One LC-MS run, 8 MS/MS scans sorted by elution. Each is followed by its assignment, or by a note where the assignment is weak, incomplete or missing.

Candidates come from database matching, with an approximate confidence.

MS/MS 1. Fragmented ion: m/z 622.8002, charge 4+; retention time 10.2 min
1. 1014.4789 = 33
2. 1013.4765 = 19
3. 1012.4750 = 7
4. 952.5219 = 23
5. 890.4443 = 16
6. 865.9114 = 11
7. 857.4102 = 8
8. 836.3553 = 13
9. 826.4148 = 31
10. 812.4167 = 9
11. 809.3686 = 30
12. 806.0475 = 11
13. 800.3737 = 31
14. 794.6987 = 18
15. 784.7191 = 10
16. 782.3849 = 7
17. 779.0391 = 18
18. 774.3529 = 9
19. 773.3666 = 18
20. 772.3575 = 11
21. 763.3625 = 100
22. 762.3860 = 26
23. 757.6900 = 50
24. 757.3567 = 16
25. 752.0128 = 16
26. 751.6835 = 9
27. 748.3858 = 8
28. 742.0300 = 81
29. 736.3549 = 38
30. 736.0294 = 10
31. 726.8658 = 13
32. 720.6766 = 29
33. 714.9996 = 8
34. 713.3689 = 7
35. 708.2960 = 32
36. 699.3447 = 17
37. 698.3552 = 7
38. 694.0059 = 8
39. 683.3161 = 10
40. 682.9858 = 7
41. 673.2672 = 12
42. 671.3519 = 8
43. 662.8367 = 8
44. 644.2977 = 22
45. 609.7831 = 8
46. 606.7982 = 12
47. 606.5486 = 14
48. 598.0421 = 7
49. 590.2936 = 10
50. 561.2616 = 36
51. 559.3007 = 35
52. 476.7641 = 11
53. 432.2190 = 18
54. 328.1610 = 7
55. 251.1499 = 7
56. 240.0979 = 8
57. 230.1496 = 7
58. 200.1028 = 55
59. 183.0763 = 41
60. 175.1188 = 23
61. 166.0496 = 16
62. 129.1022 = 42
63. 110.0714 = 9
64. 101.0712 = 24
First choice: AQQLREEQQRQQQQM(ox)EQER via the M+1 peak
Confidence: 99%
Fragment annotation: 101.0712 Q immonium, 175.1188 y1, 183.0763 b2-NH3, 200.1028 b2, 328.1610 b3, 432.2190 y3, 561.2616 y4, 606.5486 p-CH4SO⁴⁺, 606.7982 p-CH4SO⁴⁺ M+1, 644.2977 y5-CH4SO, 682.9858 y15³⁺, 683.3161 y15³⁺ M+1, 698.3552 b11²⁺, 708.2960 y5, 720.6766 y16³⁺, 762.3860 b12²⁺, 763.3625 y17³⁺, 772.3575 y6-CH4SO, 773.3666 y6-CH4SO M+1, 806.0475 y18³⁺, 826.4148 b13²⁺, 836.3553 y6, 890.4443 b14²⁺

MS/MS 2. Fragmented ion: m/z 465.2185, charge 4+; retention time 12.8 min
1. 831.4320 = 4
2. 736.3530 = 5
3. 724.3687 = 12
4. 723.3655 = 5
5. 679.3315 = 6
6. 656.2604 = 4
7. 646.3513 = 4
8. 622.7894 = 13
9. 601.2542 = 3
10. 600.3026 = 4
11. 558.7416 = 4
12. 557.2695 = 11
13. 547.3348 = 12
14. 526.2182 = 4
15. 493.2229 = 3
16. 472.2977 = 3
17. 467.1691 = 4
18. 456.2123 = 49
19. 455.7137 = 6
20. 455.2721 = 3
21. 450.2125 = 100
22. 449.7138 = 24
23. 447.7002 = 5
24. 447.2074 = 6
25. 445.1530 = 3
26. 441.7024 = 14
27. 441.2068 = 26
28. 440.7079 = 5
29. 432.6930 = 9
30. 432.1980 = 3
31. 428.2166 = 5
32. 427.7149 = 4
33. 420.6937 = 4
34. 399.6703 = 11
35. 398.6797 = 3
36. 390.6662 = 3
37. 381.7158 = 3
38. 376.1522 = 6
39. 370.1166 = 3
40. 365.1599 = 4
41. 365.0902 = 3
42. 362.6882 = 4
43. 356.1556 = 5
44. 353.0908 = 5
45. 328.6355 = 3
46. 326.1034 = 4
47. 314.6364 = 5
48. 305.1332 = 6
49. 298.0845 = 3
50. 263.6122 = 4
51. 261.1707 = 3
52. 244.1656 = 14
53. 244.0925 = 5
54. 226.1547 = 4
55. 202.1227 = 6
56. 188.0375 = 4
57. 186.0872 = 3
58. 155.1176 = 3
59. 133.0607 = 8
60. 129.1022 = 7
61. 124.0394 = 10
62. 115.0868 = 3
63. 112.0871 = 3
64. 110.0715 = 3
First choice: DQAANLMANRGDHC(cam)RK via the M+1 peak
Confidence: 70%
Alternatives: DQAAN(deam)LMANRGDHC(cam)RK, probability 10%
A deamidated peptide is hard to tell from a heavier isotope of the unmodified one.
Fragment annotation, assuming the first: 110.0715 H immonium, 112.0871 R-NH3 immonium, 129.1022 y1-H2O, 244.0925 b2, 456.2123 y7-NH3²⁺, 557.2695 y9²⁺, 600.3026 y4, 622.7894 y10²⁺, 679.3315 y11²⁺, 736.3530 y12²⁺

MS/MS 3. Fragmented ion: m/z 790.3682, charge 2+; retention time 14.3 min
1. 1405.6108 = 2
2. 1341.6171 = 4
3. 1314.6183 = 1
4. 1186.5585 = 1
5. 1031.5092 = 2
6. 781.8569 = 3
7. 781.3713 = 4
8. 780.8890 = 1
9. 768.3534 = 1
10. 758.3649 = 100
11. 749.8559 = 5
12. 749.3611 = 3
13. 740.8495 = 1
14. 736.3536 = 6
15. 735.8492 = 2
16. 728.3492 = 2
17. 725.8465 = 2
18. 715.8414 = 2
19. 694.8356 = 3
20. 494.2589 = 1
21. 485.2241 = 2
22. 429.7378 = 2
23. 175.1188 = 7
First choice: TM(ox)QSEETRVW(kyn)HR
Confidence: 40%
Fragment annotation: 175.1188 y1, 429.7378 y6²⁺, 485.2241 y3-NH3, 494.2589 y7²⁺, 758.3649 p-CH4SO²⁺, 781.3713 p-H2O²⁺, 781.8569 p-NH3²⁺, 1186.5585 y9-NH3, 1314.6183 y10-NH3, 1341.6171 b11-CH4SO, 1405.6108 b11

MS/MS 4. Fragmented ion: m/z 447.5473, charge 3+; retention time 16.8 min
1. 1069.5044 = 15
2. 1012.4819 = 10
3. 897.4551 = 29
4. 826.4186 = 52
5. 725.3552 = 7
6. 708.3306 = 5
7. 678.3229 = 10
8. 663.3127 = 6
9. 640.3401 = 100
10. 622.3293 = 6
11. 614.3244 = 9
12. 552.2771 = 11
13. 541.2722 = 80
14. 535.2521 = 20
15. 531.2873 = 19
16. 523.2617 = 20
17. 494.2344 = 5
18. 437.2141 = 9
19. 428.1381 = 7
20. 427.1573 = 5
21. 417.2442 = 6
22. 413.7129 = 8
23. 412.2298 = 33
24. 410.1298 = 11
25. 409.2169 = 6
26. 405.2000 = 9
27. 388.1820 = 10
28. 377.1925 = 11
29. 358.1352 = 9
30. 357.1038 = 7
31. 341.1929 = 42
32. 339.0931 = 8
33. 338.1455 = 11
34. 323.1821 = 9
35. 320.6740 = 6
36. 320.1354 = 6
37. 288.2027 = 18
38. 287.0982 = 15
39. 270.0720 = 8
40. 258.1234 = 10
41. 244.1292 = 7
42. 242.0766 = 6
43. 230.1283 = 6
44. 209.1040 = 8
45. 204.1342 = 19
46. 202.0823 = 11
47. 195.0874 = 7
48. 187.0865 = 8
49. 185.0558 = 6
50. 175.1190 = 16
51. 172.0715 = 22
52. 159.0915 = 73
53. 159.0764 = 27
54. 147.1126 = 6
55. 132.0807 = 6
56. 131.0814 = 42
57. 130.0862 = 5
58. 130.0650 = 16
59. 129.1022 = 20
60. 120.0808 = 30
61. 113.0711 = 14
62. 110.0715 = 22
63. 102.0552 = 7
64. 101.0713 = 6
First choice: KDSGFQM(ox)NQ(deam)LR
Confidence: 85%
Alternatives: KDSGFQM(ox)N(deam)QLR, probability 5%
Localization is not certain.
Fragment annotation, assuming the first: 101.0713 Q immonium, 120.0808 F immonium, 175.1190 y1, 244.1292 b2, 288.2027 y2, 388.1820 b4, 417.2442 y3, 531.2873 y4, 535.2521 b5, 614.3244 y5-CH4SO, 663.3127 b6, 678.3229 y5

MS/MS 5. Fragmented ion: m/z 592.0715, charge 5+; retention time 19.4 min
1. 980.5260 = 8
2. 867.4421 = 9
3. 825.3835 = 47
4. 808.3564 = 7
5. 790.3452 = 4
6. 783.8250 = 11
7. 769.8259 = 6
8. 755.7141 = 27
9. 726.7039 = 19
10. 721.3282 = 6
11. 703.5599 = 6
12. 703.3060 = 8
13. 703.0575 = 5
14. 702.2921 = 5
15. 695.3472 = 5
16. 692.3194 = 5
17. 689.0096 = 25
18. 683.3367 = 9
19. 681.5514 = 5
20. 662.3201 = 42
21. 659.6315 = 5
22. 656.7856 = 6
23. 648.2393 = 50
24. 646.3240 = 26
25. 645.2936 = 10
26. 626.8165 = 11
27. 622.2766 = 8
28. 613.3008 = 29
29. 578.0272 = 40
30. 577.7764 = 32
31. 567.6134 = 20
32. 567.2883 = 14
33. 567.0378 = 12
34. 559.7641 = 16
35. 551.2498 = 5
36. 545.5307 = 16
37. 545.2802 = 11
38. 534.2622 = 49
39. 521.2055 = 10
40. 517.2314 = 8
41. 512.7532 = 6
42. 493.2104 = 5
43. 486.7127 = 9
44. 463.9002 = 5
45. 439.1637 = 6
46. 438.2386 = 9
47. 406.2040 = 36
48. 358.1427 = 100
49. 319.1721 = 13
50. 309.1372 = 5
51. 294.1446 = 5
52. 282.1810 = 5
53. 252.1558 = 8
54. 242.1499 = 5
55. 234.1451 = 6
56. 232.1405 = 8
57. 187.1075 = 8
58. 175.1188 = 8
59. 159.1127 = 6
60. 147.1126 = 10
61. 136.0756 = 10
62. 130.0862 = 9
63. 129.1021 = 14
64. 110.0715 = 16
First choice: RC(cam)TDDVRPQDC(cam)YHGAGEQYRGTVSK via the M+1 peak
Confidence: 90%
Fragment annotation: 110.0715 H immonium, 129.1021 y1-H2O, 130.0862 y1-NH3, 136.0756 Y immonium, 147.1126 y1, 234.1451 y2, 463.9002 y13³⁺, 622.2766 b10²⁺, 626.8165 y12²⁺, 648.2393 b5, 695.3472 y13²⁺, 702.2921 b11²⁺, 783.8250 b12²⁺

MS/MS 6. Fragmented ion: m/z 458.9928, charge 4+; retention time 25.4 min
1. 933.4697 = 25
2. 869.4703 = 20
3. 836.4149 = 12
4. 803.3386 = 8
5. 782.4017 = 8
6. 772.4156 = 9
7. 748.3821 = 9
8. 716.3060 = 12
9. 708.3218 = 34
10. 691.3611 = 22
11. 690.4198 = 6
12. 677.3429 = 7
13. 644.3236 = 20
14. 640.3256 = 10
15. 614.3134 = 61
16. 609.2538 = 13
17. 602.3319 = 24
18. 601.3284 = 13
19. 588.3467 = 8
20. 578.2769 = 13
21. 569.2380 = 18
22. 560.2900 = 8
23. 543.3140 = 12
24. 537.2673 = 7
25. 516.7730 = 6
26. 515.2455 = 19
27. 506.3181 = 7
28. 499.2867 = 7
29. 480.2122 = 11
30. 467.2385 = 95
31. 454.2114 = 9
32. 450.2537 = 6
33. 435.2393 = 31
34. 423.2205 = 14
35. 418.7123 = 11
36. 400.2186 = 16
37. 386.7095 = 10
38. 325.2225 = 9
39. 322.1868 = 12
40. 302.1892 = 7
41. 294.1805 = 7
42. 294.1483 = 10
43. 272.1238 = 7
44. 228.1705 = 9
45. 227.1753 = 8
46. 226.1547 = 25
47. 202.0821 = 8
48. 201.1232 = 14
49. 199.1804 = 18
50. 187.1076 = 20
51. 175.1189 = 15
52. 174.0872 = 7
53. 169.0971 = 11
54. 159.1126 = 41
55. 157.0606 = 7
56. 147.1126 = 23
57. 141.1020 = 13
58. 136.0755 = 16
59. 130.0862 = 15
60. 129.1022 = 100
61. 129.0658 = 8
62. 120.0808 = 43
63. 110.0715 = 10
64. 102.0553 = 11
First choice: VKGDVDVSVPKVEGEM(ox)K via the M+1 peak
Confidence: 99%
Fragment annotation: 102.0553 E immonium, 129.1022 y1-H2O, 130.0862 y1-NH3, 147.1126 y1, 228.1705 b2, 272.1238 internal GDV, 294.1483 y2, 325.2225 internal VPK, 400.2186 b4, 418.7123 y7²⁺, 435.2393 y8-CH4SO²⁺, 467.2385 y8²⁺, 480.2122 y4, 499.2867 b5, 516.7730 y9²⁺, 560.2900 y10²⁺, 609.2538 y5, 614.3134 b6, 640.3256 internal PKVEGE, 644.3236 y6-CH4SO, 708.3218 y6, 772.4156 y7-CH4SO, 782.4017 b8-H2O, 836.4149 y7, 869.4703 y8-CH4SO, 933.4697 y8

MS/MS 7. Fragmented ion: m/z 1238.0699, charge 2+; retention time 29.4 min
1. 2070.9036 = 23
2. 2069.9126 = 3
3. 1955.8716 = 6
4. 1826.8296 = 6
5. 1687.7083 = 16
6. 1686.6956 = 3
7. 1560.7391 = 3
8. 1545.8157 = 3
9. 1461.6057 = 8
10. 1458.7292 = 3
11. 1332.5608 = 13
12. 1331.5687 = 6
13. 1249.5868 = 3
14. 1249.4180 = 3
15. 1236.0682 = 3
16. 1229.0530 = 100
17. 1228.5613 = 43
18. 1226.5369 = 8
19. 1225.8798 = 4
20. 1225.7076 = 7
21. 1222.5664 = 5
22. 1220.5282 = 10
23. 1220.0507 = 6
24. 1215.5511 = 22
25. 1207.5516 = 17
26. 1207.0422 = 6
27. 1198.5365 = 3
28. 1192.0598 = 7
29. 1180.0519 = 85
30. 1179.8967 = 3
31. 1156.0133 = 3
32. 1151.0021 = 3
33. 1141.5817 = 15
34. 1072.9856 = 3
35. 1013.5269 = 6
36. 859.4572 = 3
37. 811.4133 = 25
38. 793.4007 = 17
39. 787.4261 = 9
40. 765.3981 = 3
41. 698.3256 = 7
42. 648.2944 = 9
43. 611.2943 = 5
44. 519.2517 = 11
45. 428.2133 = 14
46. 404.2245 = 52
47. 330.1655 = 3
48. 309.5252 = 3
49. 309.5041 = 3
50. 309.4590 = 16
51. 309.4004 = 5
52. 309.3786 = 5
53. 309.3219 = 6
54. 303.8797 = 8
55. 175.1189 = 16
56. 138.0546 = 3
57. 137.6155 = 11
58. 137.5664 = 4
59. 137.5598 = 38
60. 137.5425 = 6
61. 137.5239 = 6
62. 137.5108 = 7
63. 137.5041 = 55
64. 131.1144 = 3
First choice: DLTLSTRPEEGC(cam)SLHEEDTQR via the M+2 peak
Confidence: 90%
Fragment annotation: 175.1189 y1, 330.1655 b3, 404.2245 y3, 519.2517 y4, 648.2944 y5, 787.4261 b7, 1013.5269 b9, 1228.5613 p-NH3²⁺, 1229.0530 p-NH3²⁺ M+1, 1331.5687 y11, 1332.5608 y11 M+1, 1686.6956 y14, 1687.7083 y14 M+1, 2069.9126 b18, 2070.9036 b18 M+1

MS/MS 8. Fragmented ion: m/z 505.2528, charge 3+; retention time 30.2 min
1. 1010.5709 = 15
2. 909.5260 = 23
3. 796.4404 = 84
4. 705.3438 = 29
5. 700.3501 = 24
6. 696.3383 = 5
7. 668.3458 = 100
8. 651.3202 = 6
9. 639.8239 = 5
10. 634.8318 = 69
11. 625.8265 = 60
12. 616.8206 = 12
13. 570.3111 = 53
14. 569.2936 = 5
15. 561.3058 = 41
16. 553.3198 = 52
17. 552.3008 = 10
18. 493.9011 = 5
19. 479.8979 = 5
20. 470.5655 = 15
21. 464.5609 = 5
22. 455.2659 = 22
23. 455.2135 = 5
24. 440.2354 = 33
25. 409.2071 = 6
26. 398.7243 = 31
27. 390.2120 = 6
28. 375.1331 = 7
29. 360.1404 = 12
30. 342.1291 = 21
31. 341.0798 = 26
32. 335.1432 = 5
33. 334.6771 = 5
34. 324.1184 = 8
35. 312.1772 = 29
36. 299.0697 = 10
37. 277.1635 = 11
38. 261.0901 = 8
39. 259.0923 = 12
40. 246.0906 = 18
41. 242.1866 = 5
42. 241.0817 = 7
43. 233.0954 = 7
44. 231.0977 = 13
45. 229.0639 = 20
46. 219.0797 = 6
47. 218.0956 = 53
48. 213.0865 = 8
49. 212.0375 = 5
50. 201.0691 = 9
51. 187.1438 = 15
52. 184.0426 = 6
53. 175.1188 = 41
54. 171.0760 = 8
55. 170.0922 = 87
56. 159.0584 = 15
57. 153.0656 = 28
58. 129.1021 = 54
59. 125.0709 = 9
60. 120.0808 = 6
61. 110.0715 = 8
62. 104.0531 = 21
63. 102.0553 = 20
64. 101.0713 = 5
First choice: NMEQ(deam)TIKDLQHR
Confidence: 99%
Fragment annotation: 101.0713 Q immonium, 102.0553 E immonium, 104.0531 M immonium, 110.0715 H immonium, 175.1188 y1, 213.0865 internal Q(deam)T-H2O, 218.0956 a2, 229.0639 b2-NH3, 231.0977 internal Q(deam)T, 233.0954 internal ME-CO, 241.0817 internal EQ(deam)-H2O, 242.1866 internal IK, 246.0906 b2, 259.0923 internal EQ(deam), 261.0901 internal ME, 277.1635 y4²⁺, 312.1772 y2, 334.6771 y5²⁺, 342.1291 internal EQ(deam)T-H2O, 360.1404 internal EQ(deam)T, 375.1331 b3, 390.2120 y6-NH3²⁺, 398.7243 y6²⁺, 440.2354 y3, 455.2659 y7²⁺, 553.3198 y4, 561.3058 y9-H2O²⁺, 570.3111 y9²⁺, 625.8265 y10-H2O²⁺, 634.8318 y10²⁺, 651.3202 y5-NH3, 668.3458 y5, 700.3501 y11²⁺, 796.4404 y6, 909.5260 y7, 1010.5709 y8

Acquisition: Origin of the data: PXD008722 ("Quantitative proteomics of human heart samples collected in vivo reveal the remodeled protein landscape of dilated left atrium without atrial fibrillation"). Species: Homo sapiens. Sample details: material: right atrium biopsy; clinical group: mitral valve regurgitation; fraction: 1. Proteins were cut into peptides with trypsin. Instrument: Q Exactive; fragmentation: HCD.